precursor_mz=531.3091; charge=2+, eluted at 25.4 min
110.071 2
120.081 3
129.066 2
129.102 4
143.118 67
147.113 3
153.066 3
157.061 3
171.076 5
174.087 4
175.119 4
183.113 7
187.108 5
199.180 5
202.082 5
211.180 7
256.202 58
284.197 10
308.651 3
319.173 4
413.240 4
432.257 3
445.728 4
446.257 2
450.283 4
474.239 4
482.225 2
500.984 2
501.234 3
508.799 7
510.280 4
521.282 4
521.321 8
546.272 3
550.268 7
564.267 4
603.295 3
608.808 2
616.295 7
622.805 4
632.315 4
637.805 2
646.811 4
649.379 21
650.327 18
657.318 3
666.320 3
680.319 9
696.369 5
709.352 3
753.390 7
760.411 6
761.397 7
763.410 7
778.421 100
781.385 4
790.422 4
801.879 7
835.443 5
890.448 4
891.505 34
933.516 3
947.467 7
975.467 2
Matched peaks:
147.113 y1
450.283 y3
521.321 y4
649.379 y5
778.421 y6
891.505 y7
446.257 y7++
284.197 b2
413.240 b3
129.102 y1-H2O
760.411 y6-H2O
761.397 y6-NH3
143.118 a1
256.202 a2
120.081 imm. F
Proposed peptide: [+57.0215]-LIEQAFRK (80%); else something else (20%)

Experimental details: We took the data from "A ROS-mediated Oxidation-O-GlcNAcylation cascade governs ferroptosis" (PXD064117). The sample under study is from Homo sapiens. The study examines how ferroptosis-induced reactive oxygen species oxidise and activate O-GlcNAc transferase (OGT), which O-GlcNAcylates FOXK2 to drive SLC7A11 transcription and ferroptosis resistance in hepatocellular carcinoma. Immunoprecipitated FOXK2 and gel-purified OGT were digested and analysed by LC-MS/MS to map O-GlcNAcylation and oxidation sites. FOXK2 immunoprecipitates digested by S-Trap with trypsin/LysC; OGT gel bands in-gel trypsin digested, C8 ZipTip cleanup. nanoAcquity UPLC C18 nanoLC on Orbitrap Fusion Lumos; HCD-product-dependent EThcD for FOXK2, HCD for OGT. Sample details: material: immunoprecipitated FOXK2 protein; extract: FOXK2 immunoprecipitation, S-Trap digest. The digest was prepared with trypsin. Mass spectrometer: Orbitrap Fusion Lumos. Fragmentation method: HCD.